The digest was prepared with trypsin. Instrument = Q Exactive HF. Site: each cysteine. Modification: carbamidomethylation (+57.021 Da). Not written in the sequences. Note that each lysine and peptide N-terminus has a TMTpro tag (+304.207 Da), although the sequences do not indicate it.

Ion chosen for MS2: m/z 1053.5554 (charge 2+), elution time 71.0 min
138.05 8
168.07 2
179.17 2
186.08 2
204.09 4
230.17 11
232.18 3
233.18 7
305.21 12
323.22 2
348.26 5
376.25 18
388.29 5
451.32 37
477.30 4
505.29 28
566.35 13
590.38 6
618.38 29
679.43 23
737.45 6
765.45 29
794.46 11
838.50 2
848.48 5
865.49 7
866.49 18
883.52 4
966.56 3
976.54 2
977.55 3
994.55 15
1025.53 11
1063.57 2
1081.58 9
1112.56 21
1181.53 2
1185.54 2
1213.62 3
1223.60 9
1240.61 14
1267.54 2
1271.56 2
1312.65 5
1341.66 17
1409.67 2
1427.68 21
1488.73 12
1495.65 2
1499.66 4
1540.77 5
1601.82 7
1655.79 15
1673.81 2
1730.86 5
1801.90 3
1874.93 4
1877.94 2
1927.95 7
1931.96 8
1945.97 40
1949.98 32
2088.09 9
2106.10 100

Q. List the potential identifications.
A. AELFTQSCADLDK
Confidence: 99%
Other contenders: nothing close

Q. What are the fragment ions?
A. cleaved tag 305.21; a_1 348.26; b_1 376.25; y_1 451.32; a_2 477.30; b_2 505.29; y_2 566.35; a_3 590.38; b_3 618.38; y_3 679.43; a_4 737.45; b_4 765.45; y_4 794.46; a_5 838.50; b_5-H2O 848.48; y_5 865.49; b_5 866.49; a_6 966.56; b_6-H2O 976.54; b_6-H2O iso1 977.55; b_6 994.55; y_6 1025.53; b_7-H2O 1063.57; b_7 1081.58; y_7 1112.56; b_8-H2O 1223.60; y_8 1240.61; b_9 1312.65; y_9 1341.66; b_10-H2O 1409.67; b_10 1427.68; y_10 1488.73; b_11 1540.77; y_11 1601.82; b_12 1655.79; y_12 1730.86; precursor 2106.10

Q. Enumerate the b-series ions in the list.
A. b1, b2, b3, b4, b5, b6, b7, b9, b10, b11 and b12.

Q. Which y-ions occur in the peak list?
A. y1, y2, y3, y4, y5, y6, y7, y8, y9, y10, y11 and y12.

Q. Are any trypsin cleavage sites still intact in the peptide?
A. None.

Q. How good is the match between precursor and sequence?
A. The calculated m/z equals 1053.5553; accordingly, the error equals +0.1 ppm.